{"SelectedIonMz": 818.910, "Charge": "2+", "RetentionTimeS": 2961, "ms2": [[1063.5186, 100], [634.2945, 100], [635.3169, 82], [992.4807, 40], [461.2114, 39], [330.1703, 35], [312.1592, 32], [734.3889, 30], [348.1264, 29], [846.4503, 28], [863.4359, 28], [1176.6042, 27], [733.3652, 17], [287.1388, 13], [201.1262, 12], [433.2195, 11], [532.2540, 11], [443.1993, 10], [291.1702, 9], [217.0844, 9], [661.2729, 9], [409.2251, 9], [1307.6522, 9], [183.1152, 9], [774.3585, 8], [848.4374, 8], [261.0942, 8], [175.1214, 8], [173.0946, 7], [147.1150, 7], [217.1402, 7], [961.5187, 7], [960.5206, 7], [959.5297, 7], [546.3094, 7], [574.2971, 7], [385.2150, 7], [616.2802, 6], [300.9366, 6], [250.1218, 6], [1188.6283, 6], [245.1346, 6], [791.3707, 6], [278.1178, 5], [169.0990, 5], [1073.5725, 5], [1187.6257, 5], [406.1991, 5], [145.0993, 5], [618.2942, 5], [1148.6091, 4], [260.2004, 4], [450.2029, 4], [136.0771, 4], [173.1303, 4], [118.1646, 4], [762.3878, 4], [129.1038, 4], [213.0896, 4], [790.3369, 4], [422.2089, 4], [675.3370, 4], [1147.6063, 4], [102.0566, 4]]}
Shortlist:
- ISEMIAEEVPEAYR	99%
Theoretical neutral mass: 1635.7814 Da
Intensity explained: 61%
Identified fragments:
mz,ion
175.1214,y1
409.2251,y3
635.3169,y5
734.3889,y6
863.4359,y7
992.4807,y8
1063.5186,y9
1176.6042,y10
1307.6522,y11
201.1262,b2
330.1703,b3
461.2114,b4
574.2971,b5
618.2942,y5-NH3
183.1152,b2-H2O
312.1592,b3-H2O
443.1993,b4-H2O
173.1303,a2
433.2195,a4
217.0844,internal-SE
217.1402,internal-MI-CO
245.1346,internal-MI
261.0942,internal-EM
348.1264,internal-SEM
102.0566,immonium E
136.0771,immonium Y

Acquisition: Conditions of this sample: material: bacterial cells; medium: meat simulation medium; time: exponential growth phase. The digesting enzyme was trypsin. Spectra from Q Exactive HF-X, fragmentation method HCD.